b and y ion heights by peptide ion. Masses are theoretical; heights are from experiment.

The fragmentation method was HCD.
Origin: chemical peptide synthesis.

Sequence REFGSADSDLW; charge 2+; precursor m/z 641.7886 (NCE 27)
205.097	552	y1
286.151	23	b2
318.181	105	y2
382.172	39	b7++
425.688	22	b8++
433.219	29	b3
483.202	52	b9++
490.241	22	b4
539.744	29	b10++
577.273	60	b5
648.310	86	b6
763.337	124	b7
850.358	53	y8
850.369	53	b8
965.396	999	b9
1078.480	955	b10

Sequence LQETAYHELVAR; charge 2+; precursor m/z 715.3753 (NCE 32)
175.119	185	y1
242.150	714	b2
246.156	145	y2
345.224	110	y3
362.709	100	y6++
371.193	151	b3
444.240	104	y7++
458.309	211	y4
472.240	40	b4
479.759	80	y8++
530.283	189	y9++
543.267	64	b9++
543.277	64	b5
587.351	341	y5
594.804	166	y10++
658.833	148	y11++
724.410	749	y6
843.400	36	b7
887.473	652	y7
958.510	509	y8
972.442	54	b8
1059.558	584	y9
1085.526	36	b9
1184.595	27	b10
1188.601	999	y10
1316.659	36	y11

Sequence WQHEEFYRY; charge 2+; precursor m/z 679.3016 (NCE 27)
182.081	27	y1
315.145	159	b2
338.182	47	y2
452.204	141	b3
501.246	60	y3
522.233	999	y7++
581.247	49	b4
586.262	69	y8++
588.765	62	b8++
648.314	109	y4
710.289	31	b5
777.357	213	y5
857.358	26	b6
906.399	387	y6
1020.421	15	b7
1043.458	839	y7
1171.517	41	y8

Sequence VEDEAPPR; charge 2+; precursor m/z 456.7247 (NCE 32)
175.119	77	y1
220.634	5	y4++
229.118	261	b2
272.172	48	y2
344.145	75	b3
369.224	447	y3
440.262	420	y4
473.188	16	b4
569.304	262	y5
684.331	999	y6
813.374	297	y7

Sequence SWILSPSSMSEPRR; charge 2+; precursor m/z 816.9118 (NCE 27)
175.119	394	y1
274.119	999	b2
387.203	730	b3
428.273	830	y3
500.287	168	b4
523.756	286	y9++
567.272	252	y10++
587.319	175	b5
623.814	365	y11++
680.356	386	y12++
773.396	451	y13++
775.388	109	y6
1046.505	614	y9
1133.537	341	y10
1205.551	183	b11
1246.621	203	y11

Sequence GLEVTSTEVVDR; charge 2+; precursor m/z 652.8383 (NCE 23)
171.113	338	b2
175.119	43	y1
290.146	111	y2
300.155	635	b3
389.214	136	y3
399.224	300	b4
403.206	5	y7++
453.730	29	y8++
488.283	127	y4
500.271	228	b5
503.264	28	y9++
567.786	128	y10++
587.304	61	b6
617.325	170	y5
624.328	8	y11++
688.351	17	b7
718.373	236	y6
805.405	549	y7
817.394	20	b8
906.453	999	y8
916.462	29	b9
1005.521	347	y9
1015.531	16	b10
1130.558	5	b11
1134.564	108	y10

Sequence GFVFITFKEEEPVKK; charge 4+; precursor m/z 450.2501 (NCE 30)
147.113	111	y1
205.097	283	b2
236.168	57	y4++
275.208	114	y2
304.166	42	b3
374.276	8	y3
449.922	25	y11+++
471.329	192	y4
493.779	212	y8++
498.945	52	y12+++
531.968	8	y13+++
567.314	220	y9++
600.372	43	y5
617.838	999	y10++
665.366	87	b6
674.380	816	y11++
729.414	57	y6
747.914	428	y12++
858.457	237	y7
986.552	124	y8
1133.620	58	y9
1234.668	24	y10

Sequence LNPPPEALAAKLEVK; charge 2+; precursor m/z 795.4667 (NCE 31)
147.113	19	y1
228.134	101	b2
246.181	47	y2
325.187	8	b3
375.224	10	y3
422.240	11	b4
471.803	2	y9++
488.308	13	y4
536.324	4	y10++
584.850	113	y11++
616.403	11	y5
633.377	435	y12++
681.903	999	y13++
687.440	15	y6
722.414	1	b14++
738.925	11	y14++
758.477	22	y7
871.561	15	y8
942.598	18	y9
1071.641	8	y10
1168.694	111	y11
1265.746	84	y12
1344.752	2	b13
1362.799	37	y13
1443.821	1	b14

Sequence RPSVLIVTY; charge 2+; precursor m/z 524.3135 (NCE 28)
182.081	554	y1
283.129	695	y2
333.719	94	b6++
382.197	25	y3
383.253	57	b7++
433.777	153	b8++
553.346	149	b5
666.430	520	b6
765.498	999	b7
866.546	247	b8

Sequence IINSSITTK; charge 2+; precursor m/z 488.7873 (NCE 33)
147.113	64	y1
227.175	160	b2
248.160	105	y2
341.218	19	b3
349.208	332	y3
428.250	5	b4
432.245	7	y8++
462.292	82	y4
549.324	111	y5
636.356	206	y6
750.399	999	y7
863.483	269	y8

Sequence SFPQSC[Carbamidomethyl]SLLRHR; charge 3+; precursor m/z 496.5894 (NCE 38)
175.119	587	y1
235.108	89	b2
312.178	149	y2
391.243	39	y6++
471.259	145	y7++
514.775	612	y8++
578.804	755	y9++
627.330	999	y10++
1028.542	22	y8

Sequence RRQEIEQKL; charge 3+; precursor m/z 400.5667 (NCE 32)
132.102	137	y1
157.108	29	b2++
221.138	37	b3++
260.197	66	y2
285.659	692	b4++
313.210	29	b2
342.201	270	b5++
406.722	999	b6++
441.268	15	b3
470.752	577	b7++
517.298	15	y4
534.799	401	b8++
570.311	12	b4
683.395	13	b5
812.437	62	b6
940.496	13	b7